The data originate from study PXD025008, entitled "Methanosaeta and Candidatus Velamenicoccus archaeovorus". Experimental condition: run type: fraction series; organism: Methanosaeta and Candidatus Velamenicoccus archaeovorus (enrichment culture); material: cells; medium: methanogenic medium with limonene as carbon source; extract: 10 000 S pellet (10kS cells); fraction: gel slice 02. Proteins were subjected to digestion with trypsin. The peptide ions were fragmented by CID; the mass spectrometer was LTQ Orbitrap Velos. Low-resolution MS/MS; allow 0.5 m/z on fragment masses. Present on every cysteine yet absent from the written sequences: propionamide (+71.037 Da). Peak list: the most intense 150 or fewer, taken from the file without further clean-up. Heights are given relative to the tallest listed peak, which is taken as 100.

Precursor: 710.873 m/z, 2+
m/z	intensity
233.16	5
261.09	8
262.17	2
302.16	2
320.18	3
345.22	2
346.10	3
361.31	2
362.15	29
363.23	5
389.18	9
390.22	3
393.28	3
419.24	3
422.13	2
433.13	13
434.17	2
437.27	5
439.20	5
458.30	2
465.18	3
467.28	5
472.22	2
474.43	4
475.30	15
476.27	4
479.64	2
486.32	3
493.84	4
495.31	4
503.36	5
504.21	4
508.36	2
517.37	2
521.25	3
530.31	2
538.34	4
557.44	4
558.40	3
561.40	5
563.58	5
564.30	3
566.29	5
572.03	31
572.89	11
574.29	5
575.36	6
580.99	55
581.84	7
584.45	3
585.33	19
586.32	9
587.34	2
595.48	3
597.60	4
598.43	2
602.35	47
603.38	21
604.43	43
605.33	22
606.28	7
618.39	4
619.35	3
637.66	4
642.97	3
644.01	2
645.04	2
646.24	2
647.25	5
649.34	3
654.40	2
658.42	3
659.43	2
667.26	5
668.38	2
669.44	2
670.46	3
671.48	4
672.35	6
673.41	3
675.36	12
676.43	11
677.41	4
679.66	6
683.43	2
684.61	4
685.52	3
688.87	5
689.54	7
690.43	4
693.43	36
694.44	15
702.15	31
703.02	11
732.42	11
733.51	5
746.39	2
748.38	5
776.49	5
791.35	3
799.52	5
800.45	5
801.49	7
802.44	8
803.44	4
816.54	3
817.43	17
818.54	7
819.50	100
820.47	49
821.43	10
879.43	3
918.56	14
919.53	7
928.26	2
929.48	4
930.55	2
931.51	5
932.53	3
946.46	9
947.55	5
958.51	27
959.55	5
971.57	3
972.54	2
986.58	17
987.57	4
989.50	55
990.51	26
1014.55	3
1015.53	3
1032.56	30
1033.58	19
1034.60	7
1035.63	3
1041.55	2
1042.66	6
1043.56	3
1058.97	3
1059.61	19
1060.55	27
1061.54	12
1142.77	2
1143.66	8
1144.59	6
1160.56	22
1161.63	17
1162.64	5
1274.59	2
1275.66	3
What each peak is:
y3	362.15
y4	475.30
y5	604.43
y6	732.42
y7	819.50
y8	918.56
y9	1032.56
y10^2	580.99
b3	389.18
b4	503.36
b5	602.35
b7	817.43
b8	946.46
b9	1059.61
b11	1274.59
y3-NH3	345.22
y4-NH3	458.30
y7-NH3	802.44
y9-H2O	1014.55
y9-NH3	1015.53
y10-H2O^2	572.03
b4-NH3	486.32
b5-NH3	585.33
b6-NH3	672.35
b7-H2O	799.52
b7-NH3	800.45
b8-NH3	929.48
b9-H2O	1041.55
a2	233.16
a3	361.31
y2 or b2	261.09
y10 or b10	1160.56
precursor-H2O^2	702.15
y3+i	363.23
y4+i	476.27
b5+i	603.38
y5+i	605.33
b6-NH3+i	673.41
y6+i	733.51
y7-NH3+i	803.44
b7+i	818.54
y7+i	820.47
y8+i	919.53
b8-NH3+i	930.55
b8+i	947.55
y9+i	1033.58
Likeliest peptide: FIQNVSQELTNK
Probability correct: 99%